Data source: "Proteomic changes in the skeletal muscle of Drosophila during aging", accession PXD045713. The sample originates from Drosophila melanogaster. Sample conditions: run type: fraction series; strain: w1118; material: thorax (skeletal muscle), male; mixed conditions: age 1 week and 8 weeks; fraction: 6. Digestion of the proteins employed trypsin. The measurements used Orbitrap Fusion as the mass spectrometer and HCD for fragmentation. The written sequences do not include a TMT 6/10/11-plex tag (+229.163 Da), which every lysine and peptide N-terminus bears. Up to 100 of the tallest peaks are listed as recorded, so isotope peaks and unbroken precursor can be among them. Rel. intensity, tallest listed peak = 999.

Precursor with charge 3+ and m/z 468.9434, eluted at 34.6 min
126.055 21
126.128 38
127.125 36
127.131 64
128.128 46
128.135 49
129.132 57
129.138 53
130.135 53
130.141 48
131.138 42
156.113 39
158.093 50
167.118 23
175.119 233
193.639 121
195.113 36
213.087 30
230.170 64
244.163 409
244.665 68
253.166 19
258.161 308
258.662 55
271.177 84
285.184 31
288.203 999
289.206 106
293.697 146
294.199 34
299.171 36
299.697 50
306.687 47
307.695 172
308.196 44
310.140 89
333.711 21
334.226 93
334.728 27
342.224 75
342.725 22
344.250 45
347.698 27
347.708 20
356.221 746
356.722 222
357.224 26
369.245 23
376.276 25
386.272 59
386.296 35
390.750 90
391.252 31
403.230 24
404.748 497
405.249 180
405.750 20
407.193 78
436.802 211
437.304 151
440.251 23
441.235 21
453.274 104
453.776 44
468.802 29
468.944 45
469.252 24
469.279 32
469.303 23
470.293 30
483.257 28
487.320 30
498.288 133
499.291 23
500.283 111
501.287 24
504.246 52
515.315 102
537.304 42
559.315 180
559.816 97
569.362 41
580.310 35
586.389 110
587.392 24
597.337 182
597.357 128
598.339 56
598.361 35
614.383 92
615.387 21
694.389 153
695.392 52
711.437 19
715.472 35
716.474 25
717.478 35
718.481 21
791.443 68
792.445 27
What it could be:
* REVPPPPDLR [0.99]
PTMs: only the fixed ones; Formula: C60[13C]4H106N17[15N]O17; Theoretical neutral mass: 1403.8088 Da; Bonds covered: 9 of 9; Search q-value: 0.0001; Protein's organism: Drosophila melanogaster; Observed mass: 1403.808 Da
Fragment annotation: y2 at 288.203, b4^2+ at 356.221, b5^2+ at 404.748, b2^2+ at 258.161, y1 at 175.119, b4^2+ isotope at 356.722, y5 at 597.337, b5^2+ isotope at 405.249, b8^2+ at 559.315, b3^2+ at 307.695, y6 at 694.389, b2-17 at 498.288, b3-17 at 597.357, b1^2+ at 193.639, y4 at 500.283, a3 at 586.389, y2 isotope at 289.206, b6^2+ at 453.274, b2 at 515.315, b8^2+ isotope at 559.816, b3 at 614.383, internal-PPD at 310.140, y2-17 at 271.177, internal-PPPD at 407.193, y7 at 791.443, reporter at 127.131, intact tag at 230.170, b1 at 386.272, reporter at 129.132, y5 isotope at 598.339, b2^2+ isotope at 258.662, reporter at 130.135, reporter at 129.138, y6 isotope at 695.392, internal-PPPPD at 504.246, y1-17 at 158.093, reporter at 128.135, reporter at 130.141, reporter at 128.128, parent^3+ at 468.944, b3^2+ isotope at 308.196, b6^2+ isotope at 453.776, reporter at 131.138, reporter at 126.128, y5^2+ at 299.171, internal-PP at 195.113, reporter at 127.125, y5-17 at 580.310, b3-17 isotope at 598.361, parent^3+ isotope at 469.279, a2 at 487.320, internal-PD at 213.087, y4-17 at 483.257, y6^2+ at 347.698, y7 isotope at 792.445, b4^2+ 2nd isotope at 357.224, a3 isotope at 587.392, y3 at 403.230, y4 isotope at 501.287, b2-17 isotope at 499.291, internal-PP-28 at 167.118, b3 isotope at 615.387, b4-17^2+ at 347.708, b5^2+ 2nd isotope at 405.750, b4 at 711.437